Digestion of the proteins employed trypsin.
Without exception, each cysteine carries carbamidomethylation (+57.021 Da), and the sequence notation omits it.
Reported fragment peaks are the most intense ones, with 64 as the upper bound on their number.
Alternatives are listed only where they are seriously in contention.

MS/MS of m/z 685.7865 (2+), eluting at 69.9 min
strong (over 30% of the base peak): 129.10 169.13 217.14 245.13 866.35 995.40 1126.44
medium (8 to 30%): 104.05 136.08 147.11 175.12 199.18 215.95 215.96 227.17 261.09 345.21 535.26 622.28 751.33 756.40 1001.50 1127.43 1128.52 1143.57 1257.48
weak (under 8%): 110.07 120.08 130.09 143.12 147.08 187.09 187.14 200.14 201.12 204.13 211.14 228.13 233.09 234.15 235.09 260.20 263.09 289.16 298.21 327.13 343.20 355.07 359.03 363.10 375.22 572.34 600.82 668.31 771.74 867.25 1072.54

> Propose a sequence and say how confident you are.
IMMEDESCDLK
ID confidence: confident
Not ruled out: none in contention

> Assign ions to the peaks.
y1 147.11 | y2 260.20 | y3 375.22 | y4 535.26 | y5 622.28 | y6 751.33 | y7 866.35 | y8 995.40 | y9 1126.44 | y10 1257.48 | b2 245.13 | y1-H2O 129.10 | y1-NH3 130.09 | a2 217.14 | ME-CO internal 233.09 | MM-CO internal 235.09 | ME internal 261.09 | MM internal 263.09 | SCD internal 363.10 | imm M 104.05

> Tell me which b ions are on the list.
b2.

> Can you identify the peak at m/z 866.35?
m/z 866.35 is labelled y7, which refers to the last 7 residues (DESCDLK), charge 1+.

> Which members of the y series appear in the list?
y1, y2, y3, y4, y5, y6, y7, y8, y9 and y10.

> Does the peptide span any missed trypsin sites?
Count: 0.